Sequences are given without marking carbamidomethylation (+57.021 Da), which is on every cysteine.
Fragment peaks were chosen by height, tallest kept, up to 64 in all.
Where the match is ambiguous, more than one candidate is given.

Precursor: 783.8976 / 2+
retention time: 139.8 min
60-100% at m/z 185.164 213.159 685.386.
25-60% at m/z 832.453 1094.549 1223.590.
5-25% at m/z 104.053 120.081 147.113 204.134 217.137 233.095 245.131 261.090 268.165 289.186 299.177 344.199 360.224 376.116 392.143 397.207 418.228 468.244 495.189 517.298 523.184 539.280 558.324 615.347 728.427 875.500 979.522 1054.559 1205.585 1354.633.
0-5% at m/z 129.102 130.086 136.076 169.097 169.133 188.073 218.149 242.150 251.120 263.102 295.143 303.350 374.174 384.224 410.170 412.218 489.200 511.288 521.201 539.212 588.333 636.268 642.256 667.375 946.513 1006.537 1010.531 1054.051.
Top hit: unknown

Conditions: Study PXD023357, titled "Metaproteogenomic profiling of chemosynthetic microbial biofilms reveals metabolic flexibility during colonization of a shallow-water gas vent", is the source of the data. Experimental condition: organism: microbial mat metagenome (Epsilon- and Gammaproteobacteria); material: filamentous microbial biofilm; setting: shallow-water marine gas vent, about 3 m depth; extract: total protein, Laemmli buffer and urea, in-gel trypsin digest; method: label-free nanoLC-MS/MS, C18, Q Exactive HF, data-dependent acquisition. The proteins had been digested by trypsin.